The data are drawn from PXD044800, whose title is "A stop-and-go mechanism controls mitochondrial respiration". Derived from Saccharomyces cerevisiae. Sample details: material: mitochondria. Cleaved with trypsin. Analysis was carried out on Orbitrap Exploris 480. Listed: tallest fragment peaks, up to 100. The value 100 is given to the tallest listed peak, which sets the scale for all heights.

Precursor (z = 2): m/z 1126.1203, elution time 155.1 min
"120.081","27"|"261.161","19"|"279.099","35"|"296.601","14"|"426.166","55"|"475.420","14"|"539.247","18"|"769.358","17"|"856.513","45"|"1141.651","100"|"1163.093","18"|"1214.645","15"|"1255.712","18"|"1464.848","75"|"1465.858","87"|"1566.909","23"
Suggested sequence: N[Deamidated]YFLFTPLLPSTPVGTIELK
Assignment confidence: strong
Other candidates: none in contention
Monoisotopic mass: 2250.2188 Da
Error: +3.2 ppm
Bonds covered: 6 of 19
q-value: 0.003
From protein: External NADH-ubiquinone oxidoreductase 1, mitochondrial (NDE1, P40215)
Ions assigned: 120.081 [imm F]; 261.161 [int. FL]; 279.099 [b2]; 426.166 [b3]; 539.247 [b4]; 769.358 [b6-H2O]; 856.513 [y8]; 1141.651 [y11]; 1464.848 [y14]; 1465.858 [y14 13C]